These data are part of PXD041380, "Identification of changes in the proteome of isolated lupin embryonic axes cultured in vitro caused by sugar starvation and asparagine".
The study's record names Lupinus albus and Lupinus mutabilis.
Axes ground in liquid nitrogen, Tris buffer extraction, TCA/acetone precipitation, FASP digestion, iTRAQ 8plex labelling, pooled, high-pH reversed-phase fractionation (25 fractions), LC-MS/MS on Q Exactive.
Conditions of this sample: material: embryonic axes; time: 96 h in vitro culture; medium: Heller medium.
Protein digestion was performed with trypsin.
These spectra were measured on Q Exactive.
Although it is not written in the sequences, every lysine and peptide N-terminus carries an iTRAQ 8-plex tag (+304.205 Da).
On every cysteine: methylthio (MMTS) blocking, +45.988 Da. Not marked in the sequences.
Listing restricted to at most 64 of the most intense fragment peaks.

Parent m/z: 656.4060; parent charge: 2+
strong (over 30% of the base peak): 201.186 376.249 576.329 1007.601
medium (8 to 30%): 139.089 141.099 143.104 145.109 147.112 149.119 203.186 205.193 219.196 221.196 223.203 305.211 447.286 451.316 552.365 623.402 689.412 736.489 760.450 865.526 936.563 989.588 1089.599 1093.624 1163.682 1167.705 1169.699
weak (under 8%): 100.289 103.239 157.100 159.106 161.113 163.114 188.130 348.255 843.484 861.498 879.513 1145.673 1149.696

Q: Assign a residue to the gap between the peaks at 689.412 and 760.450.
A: Gap of 71.038 observed, consistent with residue mass 71.037 for alanine (A).

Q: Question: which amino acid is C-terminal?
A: Lysine (K).

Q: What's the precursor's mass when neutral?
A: 1310.797 Da, which is the difference m/z − 1.00728 multiplied by 2.

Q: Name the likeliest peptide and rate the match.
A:
#1 AAELATK - very high

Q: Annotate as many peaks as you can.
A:
- b(1), 376.249
- b(3), 576.329
- b(4), 689.412
- y(6), 936.563
- b(5), 760.450
- b(2), 447.286
- y(3), 623.402
- y(2), 552.365
- y(1), 451.316
- y(4), 736.489
- y(5), 865.526
- tag ion, 305.211
- b(6)-H2O, 843.484
- b(6), 861.498
- a(1), 348.255

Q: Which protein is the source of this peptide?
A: Seed biotin-containing protein SBP65 (LLUT_LOCUS24655, A0AAV1XR91, Lupinus luteus), residues 391 to 397.

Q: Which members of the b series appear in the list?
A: b1, b2, b3, b4, b5 and b6.